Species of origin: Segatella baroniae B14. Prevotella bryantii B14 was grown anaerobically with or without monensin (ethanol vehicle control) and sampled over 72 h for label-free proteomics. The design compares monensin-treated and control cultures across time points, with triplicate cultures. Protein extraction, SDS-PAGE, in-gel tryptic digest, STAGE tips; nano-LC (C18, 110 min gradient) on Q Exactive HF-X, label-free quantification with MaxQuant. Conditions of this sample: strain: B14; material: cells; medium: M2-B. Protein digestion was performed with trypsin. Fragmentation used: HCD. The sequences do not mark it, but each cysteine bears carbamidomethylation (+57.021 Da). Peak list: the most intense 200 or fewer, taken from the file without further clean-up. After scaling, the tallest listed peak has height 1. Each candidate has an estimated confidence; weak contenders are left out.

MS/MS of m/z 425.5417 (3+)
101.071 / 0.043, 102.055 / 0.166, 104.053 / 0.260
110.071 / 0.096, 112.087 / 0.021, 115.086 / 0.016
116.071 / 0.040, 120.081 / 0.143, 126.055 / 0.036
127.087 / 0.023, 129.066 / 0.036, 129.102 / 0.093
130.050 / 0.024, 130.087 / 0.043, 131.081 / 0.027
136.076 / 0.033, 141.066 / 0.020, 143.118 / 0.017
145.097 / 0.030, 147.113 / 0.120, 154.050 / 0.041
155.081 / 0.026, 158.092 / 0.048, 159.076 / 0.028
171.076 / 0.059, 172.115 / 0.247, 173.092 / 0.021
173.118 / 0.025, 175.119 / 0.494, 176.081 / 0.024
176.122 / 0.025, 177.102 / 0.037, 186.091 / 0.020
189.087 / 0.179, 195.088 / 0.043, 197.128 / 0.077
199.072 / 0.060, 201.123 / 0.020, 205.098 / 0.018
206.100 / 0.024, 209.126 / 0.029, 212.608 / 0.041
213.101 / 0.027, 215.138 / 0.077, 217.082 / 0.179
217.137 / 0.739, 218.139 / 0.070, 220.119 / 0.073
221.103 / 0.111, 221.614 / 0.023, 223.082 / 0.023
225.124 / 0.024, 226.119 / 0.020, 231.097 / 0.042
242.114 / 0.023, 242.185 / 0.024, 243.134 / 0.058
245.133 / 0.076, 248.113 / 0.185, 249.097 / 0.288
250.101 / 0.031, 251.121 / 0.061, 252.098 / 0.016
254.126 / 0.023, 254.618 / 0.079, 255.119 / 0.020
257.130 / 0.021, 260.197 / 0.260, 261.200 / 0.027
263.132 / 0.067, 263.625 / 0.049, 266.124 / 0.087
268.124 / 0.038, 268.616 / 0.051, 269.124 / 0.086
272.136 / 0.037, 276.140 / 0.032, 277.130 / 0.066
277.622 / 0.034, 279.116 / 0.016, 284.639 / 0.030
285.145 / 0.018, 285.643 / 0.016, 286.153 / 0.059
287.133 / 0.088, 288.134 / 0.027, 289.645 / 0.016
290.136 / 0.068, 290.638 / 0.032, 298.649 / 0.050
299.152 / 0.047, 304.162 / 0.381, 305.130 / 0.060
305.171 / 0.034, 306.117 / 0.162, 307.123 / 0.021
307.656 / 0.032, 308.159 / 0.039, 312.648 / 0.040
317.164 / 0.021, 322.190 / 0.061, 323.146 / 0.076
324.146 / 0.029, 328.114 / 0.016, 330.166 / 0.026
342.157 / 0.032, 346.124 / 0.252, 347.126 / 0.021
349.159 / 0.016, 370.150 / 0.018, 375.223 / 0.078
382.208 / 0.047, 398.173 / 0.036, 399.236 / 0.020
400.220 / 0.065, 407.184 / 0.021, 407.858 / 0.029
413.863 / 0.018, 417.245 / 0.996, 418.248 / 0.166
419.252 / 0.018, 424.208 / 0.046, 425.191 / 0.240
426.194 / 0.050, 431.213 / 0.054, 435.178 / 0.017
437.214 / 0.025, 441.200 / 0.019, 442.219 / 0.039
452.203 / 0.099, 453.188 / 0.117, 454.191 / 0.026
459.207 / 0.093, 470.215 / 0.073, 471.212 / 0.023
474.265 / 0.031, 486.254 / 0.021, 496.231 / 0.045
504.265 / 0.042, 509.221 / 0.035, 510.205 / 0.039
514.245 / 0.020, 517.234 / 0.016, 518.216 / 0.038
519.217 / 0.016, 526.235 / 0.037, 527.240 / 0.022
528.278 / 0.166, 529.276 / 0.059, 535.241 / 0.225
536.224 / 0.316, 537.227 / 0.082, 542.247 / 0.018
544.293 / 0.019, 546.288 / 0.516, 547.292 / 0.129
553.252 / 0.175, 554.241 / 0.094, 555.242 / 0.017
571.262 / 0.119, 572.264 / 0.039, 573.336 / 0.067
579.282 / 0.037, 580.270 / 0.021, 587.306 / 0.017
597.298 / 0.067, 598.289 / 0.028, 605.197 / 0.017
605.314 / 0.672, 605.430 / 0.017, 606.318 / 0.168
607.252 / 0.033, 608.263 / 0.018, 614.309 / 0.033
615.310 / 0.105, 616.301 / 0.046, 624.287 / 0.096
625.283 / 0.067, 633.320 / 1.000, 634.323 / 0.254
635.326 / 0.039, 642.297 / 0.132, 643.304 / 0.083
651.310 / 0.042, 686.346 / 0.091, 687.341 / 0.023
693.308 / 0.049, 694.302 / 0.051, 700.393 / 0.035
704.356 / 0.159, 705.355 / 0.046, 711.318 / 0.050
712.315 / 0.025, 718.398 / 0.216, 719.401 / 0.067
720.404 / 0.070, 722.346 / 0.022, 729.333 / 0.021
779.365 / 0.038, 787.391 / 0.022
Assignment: QHGFTASELER (0.99)
Chemical formula: C54H83N17O19
Theoretical neutral mass: 1273.6051 Da
Precursor mass error: -1.4 ppm
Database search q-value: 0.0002
Source protein: Peptidase, M16 family (PBR_0432, D8DUF2)
Protein's organism: Segatella baroniae
Order not fixed by the main ion series: Q1-H2
Peak assignments: a1 101.071; immonium E 102.055; immonium H 110.071; immonium R-NH3 112.087; immonium F 120.081; AS-CO internal 131.081; AS-H2O internal 141.066; TA-CO internal 145.097; TA-H2O internal 155.081; y1-NH3 158.092; AS internal 159.076; TA internal 173.092; y1 175.119; y1 isotope 176.122; GF-CO internal 177.102; SE-CO internal 189.087; HG internal 195.088; SE-H2O internal 199.072; GF internal 205.098; y3 2+ 209.126; EL-CO internal 215.138; SE internal 217.082; EL-H2O internal 225.124; EL internal 243.134; b2-H2O 248.113; b2-NH3 249.097; b2-NH3 isotope 250.101; b2 266.124; b5-H2O 2+ 277.130; b5-NH3 2+ 277.622; y2-H2O 286.153; y2-NH3 287.133; y2-NH3 isotope 288.134; y2 304.162; b3-NH3 306.117; b3-NH3 isotope 307.123; y5-H2O 2+ 308.159; b6-H2O 2+ 312.648; y5 2+ 317.164; b3 323.146; b3 isotope 324.146; SEL internal 330.166; HGF internal 342.157; y3-H2O 399.236; y3-NH3 400.220; y3 417.245; y3 isotope 418.248; y3 2nd isotope 419.252; a4 442.219; b4-H2O 452.203; b4-NH3 453.188; b4-NH3 isotope 454.191; SELE internal 459.207; b4 470.215; y4-H2O 528.278; y4-H2O isotope 529.276; y4 546.288; y4 isotope 547.292; b5-H2O 553.252; b5-NH3 554.241; b5-NH3 isotope 555.242; b5 571.262; b5 isotope 572.264; y5-H2O 615.310; b6-H2O 624.287; y5 633.320; y5 isotope 634.323; y5 2nd isotope 635.326; b6 642.297; b6 isotope 643.304; y6-H2O 686.346; y6 704.356; y6 isotope 705.355; b7-H2O 711.318; b7-H2O isotope 712.315; b7 729.333; y7-H2O 787.391
Probable second peptide in the scan: MITEDIK [z=2] - y1 147.113; b2 245.133; y2 260.197; y3 375.223; y4 504.265; y5 605.314; y6 718.398